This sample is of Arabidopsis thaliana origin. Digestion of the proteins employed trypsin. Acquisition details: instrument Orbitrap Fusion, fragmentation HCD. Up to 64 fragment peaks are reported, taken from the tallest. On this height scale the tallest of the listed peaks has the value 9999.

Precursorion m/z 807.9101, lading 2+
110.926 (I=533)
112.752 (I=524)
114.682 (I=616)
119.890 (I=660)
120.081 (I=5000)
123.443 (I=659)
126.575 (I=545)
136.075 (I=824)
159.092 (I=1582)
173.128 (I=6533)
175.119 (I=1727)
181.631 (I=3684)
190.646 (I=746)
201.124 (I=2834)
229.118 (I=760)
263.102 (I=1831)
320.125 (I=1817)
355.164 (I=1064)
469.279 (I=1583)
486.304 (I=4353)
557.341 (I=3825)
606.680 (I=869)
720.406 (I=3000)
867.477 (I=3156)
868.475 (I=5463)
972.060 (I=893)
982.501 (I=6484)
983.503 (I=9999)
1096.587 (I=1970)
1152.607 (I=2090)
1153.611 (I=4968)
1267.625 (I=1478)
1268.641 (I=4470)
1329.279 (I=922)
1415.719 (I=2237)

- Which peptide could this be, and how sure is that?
  SLFDGIDFYAPITR
Match confidence: almost certain, 99%
Other possibilities: -

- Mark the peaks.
  - 173.13: a2
- 982.50: y8
- 120.08: imm(F)
- 486.30: y4
- 557.34: y5
- 867.48: y7
- 720.41: y6
- 201.12: b2
- 1152.61: y10
- 263.10: internal FD
- 320.13: internal FDG
- 175.12: y1
- 469.28: y4-NH3
- 1267.63: y11
- 136.08: imm(Y)
- 229.12: internal ID

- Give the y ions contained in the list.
  y1, y4, y5, y6, y7, y8, y10 and y11.

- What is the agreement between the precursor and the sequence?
  m/z calculated: 807.9118. Resulting error: -2.0 ppm.